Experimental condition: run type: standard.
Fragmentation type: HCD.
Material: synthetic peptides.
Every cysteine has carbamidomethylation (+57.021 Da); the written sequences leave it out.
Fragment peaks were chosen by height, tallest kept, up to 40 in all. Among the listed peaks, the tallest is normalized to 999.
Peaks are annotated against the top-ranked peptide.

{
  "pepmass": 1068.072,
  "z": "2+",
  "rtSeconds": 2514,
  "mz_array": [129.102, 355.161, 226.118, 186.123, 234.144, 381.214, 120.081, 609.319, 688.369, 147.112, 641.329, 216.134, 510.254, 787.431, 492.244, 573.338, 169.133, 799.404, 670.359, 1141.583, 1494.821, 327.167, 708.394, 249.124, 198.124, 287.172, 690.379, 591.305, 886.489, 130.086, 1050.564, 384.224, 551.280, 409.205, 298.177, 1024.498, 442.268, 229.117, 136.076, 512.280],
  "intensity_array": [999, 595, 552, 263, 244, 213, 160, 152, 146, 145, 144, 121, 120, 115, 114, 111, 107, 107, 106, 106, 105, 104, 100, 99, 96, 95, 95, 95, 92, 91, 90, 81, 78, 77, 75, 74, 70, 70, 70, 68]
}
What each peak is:
mz,ion
147.112,y1
234.144,y2
381.214,y3
510.254,y4
609.319,y5
708.394,y6
1050.564,y9
1494.821,y13
287.172,b3
384.224,b4
512.280,b5
641.329,b6
129.102,y1-H2O
130.086,y1-NH3
216.134,y2-H2O
492.244,y4-H2O
591.305,y5-H2O
690.379,y6-H2O
298.177,int(PVT)
355.161,int(PQE)
442.268,int(KDVV)
551.280,int(PQEPV)
573.338,int(PVTFK)
688.369,int(PVTFKD)
120.081,imm. F
Leading candidate: TGKPQEPVTFKDVVVEFSK, very strong, 99%
Calculated mass: 2134.1310 Da
Backbone bonds with an ion: 11 of 18
Observed mass: 2134.129 Da
Residues whose order the peaks leave open: T1-K3, P7-F10, K11-V13